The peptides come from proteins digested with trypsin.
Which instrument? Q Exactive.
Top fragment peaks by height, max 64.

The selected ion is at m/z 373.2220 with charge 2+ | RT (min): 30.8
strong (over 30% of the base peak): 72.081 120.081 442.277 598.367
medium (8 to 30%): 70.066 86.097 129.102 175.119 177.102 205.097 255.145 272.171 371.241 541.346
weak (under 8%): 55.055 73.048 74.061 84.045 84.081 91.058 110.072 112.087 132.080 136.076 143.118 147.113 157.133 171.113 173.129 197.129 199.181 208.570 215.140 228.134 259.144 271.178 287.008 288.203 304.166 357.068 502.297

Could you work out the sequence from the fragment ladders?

The 2+ precursor ion, m/z 373.2220, has neutral mass 744.429 Da.

y ladder as read from the C-terminus, with water plus a proton (19.018) as the base:
y1 175.119: +156.101 = R
y2 272.171: +97.052 = P
y3 371.241: +99.070 = V
y4 442.277: +71.036 = A
y5 541.346: +99.069 = V
y6 598.367: +57.021 = G
From the final y ion to the whole peptide (MH+): 147.07 = F

b ions in order from the N-terminus, measured from a proton (1.007):
b2 205.097: +204.090 = perhaps F + G (order unknown)
b3 304.166: +99.069 = V

Match: FGVAVPR, calculated mass 744.428 Da.

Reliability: firm
Assigned peaks: [(70.066, "P immonium"), (72.081, "V immonium"), (112.087, "R-NH3 immonium"), (120.081, "F immonium"), (143.118, "int VA-CO"), (171.113, "int VA"), (175.119, "y1"), (177.102, "a2"), (197.129, "int VP"), (205.097, "b2"), (228.134, "int GVA"), (255.145, "y2-NH3"), (271.178, "y5(2+)"), (272.171, "y2"), (304.166, "b3"), (371.241, "y3"), (442.277, "y4"), (541.346, "y5"), (598.367, "y6")]